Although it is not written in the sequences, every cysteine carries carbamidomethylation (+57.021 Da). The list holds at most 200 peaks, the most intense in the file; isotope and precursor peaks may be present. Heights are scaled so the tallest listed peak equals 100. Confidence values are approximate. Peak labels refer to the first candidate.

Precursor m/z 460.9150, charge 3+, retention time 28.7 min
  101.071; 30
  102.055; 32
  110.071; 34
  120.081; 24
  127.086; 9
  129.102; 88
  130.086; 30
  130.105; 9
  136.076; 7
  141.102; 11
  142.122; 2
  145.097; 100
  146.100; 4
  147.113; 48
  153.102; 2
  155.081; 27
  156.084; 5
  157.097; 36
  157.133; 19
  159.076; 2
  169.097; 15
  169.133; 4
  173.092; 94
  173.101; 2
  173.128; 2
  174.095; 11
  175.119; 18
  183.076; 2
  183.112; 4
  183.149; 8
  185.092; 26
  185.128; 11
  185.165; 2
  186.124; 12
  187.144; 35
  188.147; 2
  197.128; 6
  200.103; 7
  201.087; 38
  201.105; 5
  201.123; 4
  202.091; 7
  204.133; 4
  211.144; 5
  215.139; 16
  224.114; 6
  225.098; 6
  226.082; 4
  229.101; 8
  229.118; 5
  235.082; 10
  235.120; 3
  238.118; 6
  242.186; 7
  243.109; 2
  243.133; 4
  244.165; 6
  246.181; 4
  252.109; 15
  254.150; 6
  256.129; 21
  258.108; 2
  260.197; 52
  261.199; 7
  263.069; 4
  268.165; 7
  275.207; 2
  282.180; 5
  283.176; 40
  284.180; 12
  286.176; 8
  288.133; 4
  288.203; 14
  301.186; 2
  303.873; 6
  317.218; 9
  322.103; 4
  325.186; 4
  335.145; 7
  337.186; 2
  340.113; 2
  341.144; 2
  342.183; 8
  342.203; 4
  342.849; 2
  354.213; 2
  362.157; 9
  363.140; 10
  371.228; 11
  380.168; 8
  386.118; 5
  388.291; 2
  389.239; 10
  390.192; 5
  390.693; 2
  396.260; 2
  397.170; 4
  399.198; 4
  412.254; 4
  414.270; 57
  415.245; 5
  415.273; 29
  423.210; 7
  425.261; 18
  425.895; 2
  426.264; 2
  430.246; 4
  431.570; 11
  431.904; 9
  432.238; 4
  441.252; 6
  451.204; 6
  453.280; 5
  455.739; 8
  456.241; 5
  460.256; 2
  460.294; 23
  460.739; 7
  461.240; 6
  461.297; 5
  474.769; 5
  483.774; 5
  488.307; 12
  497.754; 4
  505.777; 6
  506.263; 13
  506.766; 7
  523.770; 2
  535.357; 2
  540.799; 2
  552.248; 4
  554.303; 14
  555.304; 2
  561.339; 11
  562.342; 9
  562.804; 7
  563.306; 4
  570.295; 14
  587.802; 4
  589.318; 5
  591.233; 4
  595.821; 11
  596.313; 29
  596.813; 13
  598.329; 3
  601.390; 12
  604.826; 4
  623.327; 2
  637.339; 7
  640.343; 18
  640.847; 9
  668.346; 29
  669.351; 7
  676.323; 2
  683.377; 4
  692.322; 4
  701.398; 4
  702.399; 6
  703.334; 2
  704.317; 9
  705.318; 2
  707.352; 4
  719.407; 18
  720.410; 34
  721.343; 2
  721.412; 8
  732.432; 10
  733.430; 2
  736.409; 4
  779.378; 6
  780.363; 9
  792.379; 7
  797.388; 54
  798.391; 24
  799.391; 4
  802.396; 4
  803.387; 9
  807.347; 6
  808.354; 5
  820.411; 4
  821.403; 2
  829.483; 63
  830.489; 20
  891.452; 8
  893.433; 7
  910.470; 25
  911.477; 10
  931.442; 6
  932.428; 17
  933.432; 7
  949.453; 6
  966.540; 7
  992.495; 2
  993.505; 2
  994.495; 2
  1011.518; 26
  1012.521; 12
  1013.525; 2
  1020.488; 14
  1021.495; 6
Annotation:
101.071	Imm-Q
102.055	Imm-E
110.071	Imm-H
129.102	y1-18
130.086	y1-17
130.105	y1-18 M+1
145.097	a2
146.100	a2 M+1
147.113	y1
155.081	b2-18
156.084	b2-18 M+1
173.092	b2
174.095	b2 M+1
242.186	y2-18
260.197	y2
261.199	y2 M+1
342.183	internal PML
342.203	internal LVE
371.228	y3-18
380.168	internal QNH
389.239	y3
415.245	y7^2
441.252	internal PMLV
451.204	internal AQNH
474.769	y8-18^2
483.774	y8^2
488.307	y4
540.799	y9^2
552.248	b5
570.295	internal PMLVE
595.821	y10-18^2
596.313	y10-17^2
596.813	y10-17^2 M+1
601.390	y5
604.826	y10^2
640.343	y11^2
640.847	y11^2 M+1
683.377	internal PMLVEL
732.432	y6
733.430	y6 M+1
829.483	y7
830.489	y7 M+1
893.433	b8
966.540	y8
992.495	b9
993.505	b9 M+1
Best candidate: TAQNHPMLVELK, 0.99
Modified residues: none
Elemental formula: C60H101N17O18S
Explained intensity: 39%
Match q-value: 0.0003
Measured neutral mass: 1379.723 Da

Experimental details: The sample is from Homo sapiens. The sample: material: right atrium biopsy; clinical group: mitral valve regurgitation; fraction: 1. The proteins were cleaved with trypsin. For these measurements the instrument was Q Exactive and fragmentation was done by HCD.